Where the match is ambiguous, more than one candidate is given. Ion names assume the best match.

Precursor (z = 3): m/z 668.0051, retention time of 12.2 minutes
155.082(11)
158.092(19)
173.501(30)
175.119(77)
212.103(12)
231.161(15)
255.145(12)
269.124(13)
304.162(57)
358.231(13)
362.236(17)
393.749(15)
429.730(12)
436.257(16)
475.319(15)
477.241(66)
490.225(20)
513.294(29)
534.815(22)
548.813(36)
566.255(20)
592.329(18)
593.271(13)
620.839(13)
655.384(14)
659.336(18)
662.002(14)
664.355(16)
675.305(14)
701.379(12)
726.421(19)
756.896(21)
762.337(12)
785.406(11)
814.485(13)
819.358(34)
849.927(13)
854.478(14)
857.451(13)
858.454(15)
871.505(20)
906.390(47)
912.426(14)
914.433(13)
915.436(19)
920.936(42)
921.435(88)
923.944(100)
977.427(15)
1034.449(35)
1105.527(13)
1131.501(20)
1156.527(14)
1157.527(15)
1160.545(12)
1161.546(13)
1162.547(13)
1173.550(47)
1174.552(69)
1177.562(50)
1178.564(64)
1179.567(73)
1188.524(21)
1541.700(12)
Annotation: [(175.12, "y1"), (304.16, "y2"), (906.39, "y9"), (548.81, "b10++"), (1034.45, "y11"), (819.36, "y8"), (513.29, "b9++"), (756.90, "b15++"), (1188.52, "y13"), (1131.50, "y12"), (871.51, "b7"), (566.26, "y12++"), (490.23, "y4"), (158.09, "y1-NH3"), (726.42, "b5-NH3"), (592.33, "b11++"), (664.36, "b13++"), (436.26, "b7++"), (977.43, "y10"), (231.16, "b1++"), (662.00, "parent-H2O+++"), (655.38, "b4-NH3"), (675.31, "y6"), (854.48, "b7-NH3"), (620.84, "b12++"), (849.93, "b17++"), (814.49, "b6"), (212.10, "internal-GPG"), (1541.70, "y18"), (762.34, "y7"), (785.41, "b16++"), (155.08, "internal-GP")]
Interpretation: [+304.2071]-RGPGAAGPGASGSGQGEER [secure, 99%]
Modified residues: a TMTpro tag on the N-terminus
Elemental formula: C74[13C]7H133N27[15N]2O30
Mass error: -0.7 ppm
Share of listed intensity explained: 43%
Bond coverage: 13 of 18
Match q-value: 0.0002
From protein: Alpha-2A adrenergic receptor (Adra2a, P22909)
Taxon: Rattus norvegicus
Measured neutral mass: 2000.993 Da

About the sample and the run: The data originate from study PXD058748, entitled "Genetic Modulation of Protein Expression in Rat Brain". Taxonomy: Rattus norvegicus. Conditions of this sample: material: whole brain. Proteolysis: trypsin. Instrument: Orbitrap Fusion, HCD.